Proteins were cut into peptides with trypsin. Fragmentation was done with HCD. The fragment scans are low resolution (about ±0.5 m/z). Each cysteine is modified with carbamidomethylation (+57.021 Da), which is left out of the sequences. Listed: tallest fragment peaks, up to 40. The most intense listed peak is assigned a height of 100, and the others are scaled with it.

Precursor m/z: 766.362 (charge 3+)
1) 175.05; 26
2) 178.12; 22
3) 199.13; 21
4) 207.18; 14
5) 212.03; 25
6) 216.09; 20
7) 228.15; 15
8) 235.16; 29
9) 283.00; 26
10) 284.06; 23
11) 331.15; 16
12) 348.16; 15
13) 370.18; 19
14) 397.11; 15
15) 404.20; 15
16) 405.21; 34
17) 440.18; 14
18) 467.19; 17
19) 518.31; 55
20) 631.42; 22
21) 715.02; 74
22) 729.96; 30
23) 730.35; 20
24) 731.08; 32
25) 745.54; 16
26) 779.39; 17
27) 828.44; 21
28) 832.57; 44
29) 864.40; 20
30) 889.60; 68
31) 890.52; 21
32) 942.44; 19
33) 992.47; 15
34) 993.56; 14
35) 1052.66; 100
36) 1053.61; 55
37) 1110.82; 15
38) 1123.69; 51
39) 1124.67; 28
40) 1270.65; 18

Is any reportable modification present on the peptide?
No, nothing to report.

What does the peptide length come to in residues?
Residues: 20.

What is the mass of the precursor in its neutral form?
It comes to 2296.064 Da, via (m/z − 1.00728) × 3.

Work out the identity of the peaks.
175.05: y1, 199.13: b2-NH3, 216.09: b2, 331.15: b3, 370.18: b4-H2O, 405.21: y3, 518.31: y4, 631.42: y5, 745.54: y6, 832.57: y7, 864.40: b8, 889.60: y8, 1052.66: y9, 1053.61: y9 M+1, 1123.69: y10, 1124.67: y10 M+1, 1270.65: y11

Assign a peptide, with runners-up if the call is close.
#1 SQDGESFLYFAYGSNLLTER (99%)

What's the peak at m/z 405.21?
The ion at m/z 405.21 is y3, corresponding to the last 3 residues (TER), charge 1+.

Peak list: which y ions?
y1, y3, y4, y5, y6, y7, y8, y9, y10 and y11.